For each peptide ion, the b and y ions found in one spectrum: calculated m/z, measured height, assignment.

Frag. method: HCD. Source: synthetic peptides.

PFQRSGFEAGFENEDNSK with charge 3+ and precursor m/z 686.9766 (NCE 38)
147.1128 450 y1
234.1448 619 y2
245.1284 320 b2
337.1745 120 b6(2+)
348.1878 759 y3
410.7086 130 b7(2+)
463.2147 669 y4
475.2299 759 b8(2+)
510.7485 270 b9(2+)
529.2881 290 b4
592.2573 250 y5
673.3416 490 b6
706.3002 819 y6
820.4100 599 b7
835.3428 559 y7
949.4526 969 b8
982.4113 220 y8
1020.4897 240 b9
1039.4327 400 y9
1077.5112 999 b10
1110.4698 130 y10
1224.5796 80 b11

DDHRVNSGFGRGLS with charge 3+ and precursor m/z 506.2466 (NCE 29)
106.0499 814 y1
110.0706 203 imm. H
231.0612 148 b2
262.6142 296 b4(2+)
312.1484 185 b5(2+)
318.6768 74 y6(2+)
368.1201 92 b3
369.1699 851 b6(2+)
390.7036 55 y8(2+)
412.6859 333 b7(2+)
441.1967 444 b8(2+)
489.2780 611 y5
497.2592 462 y10(2+)
524.2212 148 b4
575.3098 740 y11(2+)
636.3464 537 y6
643.8392 999 y12(2+)
693.3679 555 y7
701.3527 74 y13(2+)
706.3449 351 b13(2+)
780.3999 444 y8
894.4428 148 y9

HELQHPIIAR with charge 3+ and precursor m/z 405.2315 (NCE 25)
175.1190 70 y1
246.1561 40 y2
267.1088 160 b2
285.1921 999 y5(2+)
323.1588 230 b5(2+)
353.7216 90 y6(2+)
359.2401 450 y3
371.6852 30 b6(2+)
380.1928 60 b3
417.7509 10 y7(2+)
428.2272 50 b7(2+)
472.3242 250 y4
474.2929 80 y8(2+)
484.7693 20 b8(2+)
508.2514 450 b4
520.2878 10 b9(2+)
538.8142 150 y9(2+)
569.3770 839 y5
645.3104 290 b5
706.4359 60 y6

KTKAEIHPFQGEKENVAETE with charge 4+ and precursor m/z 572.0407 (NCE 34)
148.0604 999 y1
215.1446 11 b4(2+)
230.1499 96 b2
249.1081 500 y2
358.2449 21 b3
404.7374 106 b7(2+)
453.2638 32 b8(2+)
526.7980 53 b9(2+)
541.9545 11 b14(3+)
558.3246 43 b5
579.9688 53 b15(3+)
590.8273 53 b10(2+)
612.9916 43 b16(3+)
619.3380 32 b11(2+)
636.6707 21 b17(3+)
683.8593 170 b12(2+)
713.3674 21 b19(3+)
747.9068 21 b13(2+)
808.4676 191 b7
812.4281 32 b14(2+)
869.4496 32 b15(2+)

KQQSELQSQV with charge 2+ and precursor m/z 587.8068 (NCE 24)
118.0863 40 y1
246.1448 200 y2
257.1608 40 b2
333.1768 380 y3
357.6927 90 b6(2+)
385.2194 140 b3
421.7220 290 b7(2+)
461.2354 120 y4
465.2380 280 b8(2+)
472.2514 60 b4
529.2673 290 b9(2+)
574.3195 100 y5
601.2940 330 b5
703.3621 20 y6
714.3781 470 b6
790.3941 40 y7
842.4366 999 b7
918.4527 30 y8
929.4687 330 b8
1057.5272 140 b9

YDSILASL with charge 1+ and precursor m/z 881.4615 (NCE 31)
132.1019 43 y1
219.1339 243 y2
279.0975 285 b2
290.1711 128 y3
366.1296 714 b3
403.2551 43 y4
479.2137 999 b4
592.2977 257 b5
663.3348 143 b6
750.3668 71 b7

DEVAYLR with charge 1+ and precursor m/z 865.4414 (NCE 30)
175.1190 879 y1
245.0768 260 b2
288.2030 100 y2
344.1452 480 b3
415.1823 589 b4
451.2664 80 y3
522.3035 70 y4
578.2457 170 b5
621.3719 539 y5
750.4145 999 y6

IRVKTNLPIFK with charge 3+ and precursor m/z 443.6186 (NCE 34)
147.1128 440 y1
252.6627 160 y4(2+)
270.1924 170 b2
294.1812 829 y2
299.7054 80 b5(2+)
309.2047 10 y5(2+)
356.7269 110 b6(2+)
369.2609 110 b3
407.2653 140 y3
413.2689 190 b7(2+)
461.7953 400 b8(2+)
497.3558 220 b4
504.3181 999 y4
518.3373 100 b9(2+)
591.8715 20 b10(2+)
598.4035 80 b5
608.3823 20 y10(2+)
617.4021 90 y5
712.4464 270 b6
731.4450 50 y6
825.5305 190 b7
832.4927 20 y7
922.5833 20 b8
1035.6674 30 b9

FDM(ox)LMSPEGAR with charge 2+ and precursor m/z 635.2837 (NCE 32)
175.1190 210 y1
246.1561 30 y2
263.1026 160 b2
303.1775 190 y3
410.1380 549 b3
504.2361 20 y9(2+)
523.2221 100 b4
529.2729 569 y5
616.3049 999 y6
654.2626 30 b5
747.3454 879 y7
838.3474 240 b7
860.4294 450 y8
1007.4648 80 y9
1122.4918 50 y10

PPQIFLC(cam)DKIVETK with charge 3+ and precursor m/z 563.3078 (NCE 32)
147.1128 291 y1
195.1128 104 b2
248.1605 999 y2
323.1714 146 b3
359.2289 83 y6(2+)
377.2031 104 y3
416.7424 42 y7(2+)
436.2554 270 b4
476.2715 333 y4
496.7577 104 y8(2+)
553.2997 104 y9(2+)
583.3239 395 b5
589.3555 354 y5
606.8259 229 b10(2+)
626.8339 229 y10(2+)
656.3601 104 b11(2+)
683.3760 270 y11(2+)
696.4079 375 b6
717.4505 125 y6
720.8814 146 b12(2+)
747.4053 166 y12(2+)
771.4053 21 b13(2+)
795.9316 500 y13(2+)
832.4775 146 y7
856.4386 125 b7
971.4655 354 b8
992.5081 208 y8
1099.5604 83 b9
1105.5922 104 y9
1252.6606 125 y10
1365.7446 62 y11

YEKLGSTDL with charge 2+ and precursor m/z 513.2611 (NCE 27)
132.1019 519 y1
247.1288 480 y2
293.1132 470 b2
348.1765 60 y3
390.2003 20 b7(2+)
421.2082 80 b3
435.2086 30 y4
447.7138 440 b8(2+)
492.2300 40 y5
534.2922 160 b4
591.3137 90 b5
605.3141 110 y6
678.3457 80 b6
733.4091 999 y7
779.3934 120 b7
862.4517 400 y8
894.4203 470 b8

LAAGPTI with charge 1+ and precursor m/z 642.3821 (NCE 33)
185.1284 150 b2
233.1496 120 y2
313.1870 80 b4
330.2024 999 y3
387.2238 320 y4
458.2609 200 y5
511.2875 170 b6
529.2980 120 y6

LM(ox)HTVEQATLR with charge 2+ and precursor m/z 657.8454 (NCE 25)
175.1190 64 y1
261.1267 129 b2
398.1856 129 b3
499.2333 97 b4
527.7856 999 y9(2+)
588.3464 97 y5
598.3018 64 b5
601.3033 161 y10(2+)
717.3890 226 y6
816.4574 226 y7
917.5051 290 y8
1054.5640 322 y9

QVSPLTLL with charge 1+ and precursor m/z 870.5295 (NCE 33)
228.1343 180 b2
315.1663 430 b3
346.2336 100 y3
525.3031 180 b5
556.3705 999 y5
626.3508 120 b6
643.4025 150 y6
739.4349 110 b7